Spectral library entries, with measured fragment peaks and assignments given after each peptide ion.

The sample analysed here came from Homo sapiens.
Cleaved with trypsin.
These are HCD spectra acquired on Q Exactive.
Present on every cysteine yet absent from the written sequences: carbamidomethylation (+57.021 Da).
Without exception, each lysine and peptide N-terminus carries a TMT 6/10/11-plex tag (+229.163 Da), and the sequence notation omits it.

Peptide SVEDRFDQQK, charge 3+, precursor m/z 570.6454
m=230.170 h=999 cleaved tag
m=539.772 h=632 b7++
m=776.901 h=629
m=376.275 h=534 y1+
m=632.393 h=428 y3+
m=660.340 h=380 b4+
m=545.314 h=366 b3+
m=248.181 h=352
m=120.081 h=323 imm. F
m=776.401 h=298
m=615.366 h=288 y3-NH3+
m=669.450 h=272
m=799.415 h=263 b5-NH3+
m=525.798 h=255 y6++
m=504.334 h=250 y2+
m=416.270 h=218 b2+
m=583.312 h=211 y7++
m=676.835 h=204
m=768.391 h=186
m=317.202 h=185 b1+
m=1395.662 h=170
m=408.725 h=163 b5++
m=798.411 h=161
m=921.408 h=158
m=767.890 h=152
m=503.779 h=139
m=747.421 h=118 y4+
m=1401.687 h=117
m=894.485 h=116 y5+
m=188.159 h=113
m=740.881 h=111
m=343.254 h=109
m=487.307 h=107 y2-NH3+
m=403.758 h=100
m=677.328 h=99
m=419.204 h=97 internal DRF
m=1078.535 h=95 b7+
m=1061.513 h=93 b7-NH3+
m=517.320 h=88 a3+
m=289.207 h=87 a1+
m=983.526 h=85
m=412.270 h=82
m=1393.674 h=82
m=982.520 h=76
m=388.275 h=74 a2+
m=389.760 h=73
m=175.119 h=72
m=534.230 h=71 internal DRFD
m=255.109 h=71
m=467.787 h=68
m=771.419 h=67
m=263.102 h=67 internal FD
m=491.267 h=66
m=173.149 h=63
m=176.159 h=62
m=614.380 h=61 y3-H2O+
m=667.831 h=61 b9++
m=774.420 h=60
m=1399.692 h=59
m=659.352 h=59
m=442.322 h=58
m=315.259 h=57
m=517.284 h=56 y6-NH3++
m=946.485 h=56 b6-NH3+
Match probability: 0.99

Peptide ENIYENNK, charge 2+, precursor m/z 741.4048
m=230.170 h=999 cleaved tag
m=473.256 h=541 b2+
m=1324.668 h=363
m=558.344 h=348 a3+
m=299.061 h=327
m=586.340 h=300 b3+
m=359.212 h=290 b1+
m=896.465 h=260 y5+
m=604.361 h=247 y3+
m=878.444 h=211 b5+
m=376.275 h=211 y1+
m=733.400 h=180 y4+
m=749.400 h=177 b4+
m=359.028 h=169
m=331.217 h=160 a1+
m=1327.693 h=150
m=248.181 h=146
m=732.890 h=143 precursor-NH3++
m=1123.591 h=135 y7+
m=1323.673 h=127
m=1307.645 h=122
m=445.260 h=111 a2+
m=167.055 h=100
m=1252.642 h=88
m=188.159 h=87
m=992.488 h=82 b6+
m=176.160 h=81
m=1107.513 h=79
m=473.290 h=43 y2-NH3+
m=490.319 h=42 y2+
m=225.042 h=41
m=1306.651 h=39
m=344.977 h=38
m=1009.551 h=37 y6+
m=175.119 h=33
m=1106.532 h=33 b7+
m=1310.652 h=31
m=732.396 h=31 precursor-H2O++
m=239.095 h=30
m=136.075 h=28 imm. Y
m=542.313 h=28
m=415.037 h=27
m=570.308 h=26
m=186.153 h=25
m=1126.758 h=25
m=200.139 h=24
m=330.270 h=23
m=669.383 h=23
m=173.150 h=23
m=454.964 h=22
m=248.579 h=22
m=472.255 h=22
m=230.182 h=21
m=401.715 h=21
m=149.045 h=20
m=285.009 h=20
m=281.051 h=20
m=536.000 h=20
m=229.167 h=19
m=358.211 h=19
m=216.155 h=18
m=536.820 h=18
m=274.395 h=17
m=149.277 h=14
Match probability: 0.99

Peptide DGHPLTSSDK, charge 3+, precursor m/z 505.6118
m=418.995 h=999
m=539.278 h=808 b3+
m=230.170 h=475 cleaved tag
m=511.282 h=416 a3+
m=376.276 h=350 y1+
m=766.414 h=307 y5+
m=402.219 h=280 b2+
m=183.149 h=240
m=175.119 h=234
m=248.180 h=234
m=167.055 h=216
m=361.213 h=212
m=256.144 h=209
m=665.367 h=191 y4+
m=578.334 h=156 y3+
m=679.885 h=154
m=681.391 h=153
m=573.351 h=139
m=270.142 h=138 b3++
m=587.348 h=123
m=474.239 h=114
m=877.354 h=106
m=345.197 h=105 b1+
m=748.313 h=97
m=400.984 h=93
m=255.145 h=92
m=293.184 h=83
m=416.730 h=81 b6-H2O++
m=679.388 h=80
m=318.669 h=80 b4++
m=508.298 h=78
m=211.144 h=74
m=491.302 h=69 y2+
m=525.325 h=69
m=299.062 h=69
m=634.270 h=68
m=510.808 h=66
m=495.288 h=65
m=149.045 h=63
m=263.166 h=58
m=158.092 h=55
m=301.059 h=51
m=849.362 h=51
m=1207.652 h=51
m=374.223 h=50 a2+
m=879.499 h=49 y6+
m=294.181 h=47
m=272.172 h=43
m=538.272 h=43
m=402.964 h=42
m=479.772 h=42 y7-H2O++
m=622.865 h=42
m=173.149 h=41
m=672.378 h=26
m=319.707 h=26
m=247.196 h=25
m=643.868 h=25
m=246.156 h=24 y2++
m=627.360 h=23
m=670.871 h=23
m=1020.611 h=23
m=915.449 h=22
m=620.872 h=22
m=362.222 h=21
Match probability: 0.99

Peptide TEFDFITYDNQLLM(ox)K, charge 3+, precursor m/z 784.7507
m=230.170 h=999 cleaved tag
m=722.357 h=998 b4+
m=869.425 h=771 b5+
m=248.181 h=759
m=376.276 h=527 y1+
m=982.510 h=331 b6+
m=136.076 h=319 imm. Y
m=481.193 h=309
m=459.313 h=247 y2-CH4SO+
m=241.118 h=234
m=1065.547 h=227 b7-H2O+
m=120.081 h=225 imm. F
m=572.398 h=218 y3-CH4SO+
m=475.226 h=178
m=269.113 h=171
m=685.481 h=171 y4-CH4SO+
m=902.515 h=168
m=803.446 h=168
m=237.123 h=164
m=386.260 h=149
m=802.443 h=148
m=689.358 h=147
m=366.166 h=146
m=175.119 h=136
m=460.261 h=129 b2+
m=1083.557 h=124 b7+
m=342.270 h=121
m=487.309 h=117
m=536.307 h=107
m=901.514 h=100
m=841.428 h=100 a5+
m=929.479 h=95
m=954.518 h=87 a6+
m=538.213 h=86
m=607.330 h=83 b3+
m=197.129 h=79
m=215.139 h=77
m=868.423 h=71
m=265.118 h=68
m=338.171 h=67
m=286.702 h=66
m=223.108 h=66
m=331.218 h=66 b1+
m=1087.595 h=64
m=313.244 h=64
m=213.087 h=63
m=588.313 h=63
m=429.725 h=60
m=1361.651 h=60 b9+
m=528.408 h=57
m=1202.621 h=56
m=666.275 h=55
m=674.320 h=55
m=542.283 h=54
m=796.513 h=53
m=380.143 h=52 internal TYD
m=279.097 h=52
m=243.109 h=50
m=1039.532 h=50
m=226.083 h=48
m=1362.637 h=48
m=230.077 h=47
m=394.206 h=46
m=555.243 h=45
Match probability: 0.90

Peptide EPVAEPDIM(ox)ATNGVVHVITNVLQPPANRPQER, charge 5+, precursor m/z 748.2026
m=866.976 h=999 y15++
m=810.434 h=855 y14++
m=753.885 h=809
m=803.420 h=739
m=755.414 h=674 b5+
m=532.784 h=499 y9++
m=852.954 h=497
m=359.213 h=491 b1+
m=626.372 h=479 b4+
m=1047.533 h=470 y9-NH3+
m=555.334 h=406 b3+
m=916.510 h=375 y16++
m=967.495 h=374 b7+
m=653.354 h=336 y11++
m=759.910 h=334 y13++
m=668.354 h=294 y5-NH3+
m=603.832 h=260
m=230.170 h=252 cleaved tag
m=175.119 h=248 y1+
m=789.422 h=245
m=614.658 h=236
m=529.273 h=221 y4+
m=524.270 h=211 y9-NH3++
m=1064.560 h=194 y9+
m=248.181 h=186
m=213.087 h=178 internal PD
m=985.038 h=167 y17++
m=950.485 h=165 y8-NH3+
m=315.166 h=161 internal TNV
m=237.134 h=152 internal VH
m=209.140 h=143 internal VH-CO
m=456.266 h=142 b2+
m=216.098 h=141 internal TN
m=331.218 h=136 a1+
m=725.376 h=131
m=702.889 h=129 y12++
m=428.250 h=124 internal VITN
m=858.467 h=119 y15-NH3++
m=727.417 h=114 a5+
m=588.300 h=106 y10-NH3++
m=844.444 h=103
m=745.381 h=101
m=794.415 h=101
m=1080.574 h=101 b8+
m=197.129 h=101 internal PV
m=908.470 h=100
m=596.813 h=100 y10++
m=1004.525 h=98
m=376.276 h=93
m=1181.628 h=90
m=890.449 h=86
m=544.281 h=84
m=1170.144 h=84
m=843.952 h=75
m=1034.571 h=74 y18++
m=744.880 h=74
m=527.343 h=70 a3+
m=1022.535 h=69
m=780.914 h=66
m=605.326 h=66
m=214.119 h=65 internal NV
m=1175.590 h=65 y10-NH3+
m=716.365 h=64
m=944.857 h=64
Match probability: 0.90

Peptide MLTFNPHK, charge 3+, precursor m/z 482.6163
m=376.276 h=999 y1+
m=230.170 h=808 cleaved tag
m=575.343 h=598 b3+
m=257.171 h=560 y2++
m=120.081 h=453 imm. F
m=248.181 h=435
m=474.295 h=434 b2+
m=513.334 h=406 y2+
m=361.210 h=357 b1+
m=610.387 h=220 y3+
m=722.411 h=208 b4+
m=557.332 h=200 b3-H2O+
m=305.697 h=166 y3++
m=836.454 h=162 b5+
m=235.119 h=137 internal PH
m=175.119 h=116
m=333.216 h=106 a1+
m=531.316 h=92
m=694.418 h=90 a4+
m=523.319 h=78
m=446.300 h=77 a2+
m=527.274 h=74 b7-NH3++
m=547.349 h=74 a3+
m=704.401 h=71 b4-H2O+
m=166.061 h=69
m=808.457 h=68 a5+
m=495.324 h=59 y2-H2O+
m=647.338 h=57
m=365.238 h=56
m=429.251 h=54
m=207.124 h=53 internal PH-CO
m=613.438 h=52
m=791.433 h=51
m=471.608 h=48
m=271.119 h=46
m=388.239 h=46
m=606.344 h=46
m=539.340 h=43
m=386.261 h=43
m=506.304 h=40
m=323.698 h=39
m=359.250 h=39 y1-NH3+
m=633.362 h=39
m=262.163 h=39
m=344.249 h=38
m=530.311 h=37
m=262.118 h=36 internal FN
m=450.798 h=36
m=288.203 h=35
m=313.244 h=35
m=188.160 h=34
m=592.373 h=34 y3-H2O+
m=173.150 h=34
m=739.437 h=34
m=345.693 h=34
m=158.092 h=34
m=678.388 h=33
m=316.529 h=33
m=459.277 h=33
m=248.167 h=33
m=438.583 h=33
m=707.396 h=32 y4-NH3+
m=176.159 h=32
m=186.153 h=32
Match probability: 0.99